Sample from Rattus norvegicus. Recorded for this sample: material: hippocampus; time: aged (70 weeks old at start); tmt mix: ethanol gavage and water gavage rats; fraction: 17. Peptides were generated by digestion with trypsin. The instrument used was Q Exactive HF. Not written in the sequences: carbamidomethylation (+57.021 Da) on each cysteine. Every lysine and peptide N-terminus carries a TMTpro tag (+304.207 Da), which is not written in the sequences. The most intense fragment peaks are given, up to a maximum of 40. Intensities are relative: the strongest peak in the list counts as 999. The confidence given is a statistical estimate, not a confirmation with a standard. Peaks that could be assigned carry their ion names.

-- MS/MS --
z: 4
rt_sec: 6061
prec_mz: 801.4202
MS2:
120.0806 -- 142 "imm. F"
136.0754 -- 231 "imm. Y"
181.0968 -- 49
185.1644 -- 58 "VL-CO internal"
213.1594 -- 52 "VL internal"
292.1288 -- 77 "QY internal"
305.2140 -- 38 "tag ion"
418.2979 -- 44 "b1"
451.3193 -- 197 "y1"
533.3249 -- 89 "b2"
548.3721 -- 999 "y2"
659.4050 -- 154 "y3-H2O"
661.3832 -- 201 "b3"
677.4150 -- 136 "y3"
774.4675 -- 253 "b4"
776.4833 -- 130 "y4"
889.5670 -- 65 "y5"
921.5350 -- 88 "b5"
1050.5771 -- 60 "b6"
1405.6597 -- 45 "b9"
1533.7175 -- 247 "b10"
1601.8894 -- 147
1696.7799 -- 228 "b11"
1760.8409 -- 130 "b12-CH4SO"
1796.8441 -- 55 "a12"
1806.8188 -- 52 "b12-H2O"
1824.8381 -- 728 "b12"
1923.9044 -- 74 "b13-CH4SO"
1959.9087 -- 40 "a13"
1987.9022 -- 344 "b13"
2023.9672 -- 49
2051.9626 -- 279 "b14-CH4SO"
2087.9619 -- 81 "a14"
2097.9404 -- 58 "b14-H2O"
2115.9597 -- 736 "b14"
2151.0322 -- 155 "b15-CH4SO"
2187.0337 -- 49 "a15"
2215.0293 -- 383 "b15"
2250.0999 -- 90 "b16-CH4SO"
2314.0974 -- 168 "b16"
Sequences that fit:
  LDQLFEM(ox)ADQYQYQVVLVEPK and a sodium ion in place of a proton (+21.982 Da), position not fixed by the fragments 90%
Protein: 2',3'-cyclic-nucleotide 3'-phosphodiesterase (Cnp, P13233)
Location: 130-150
Species: Rattus norvegicus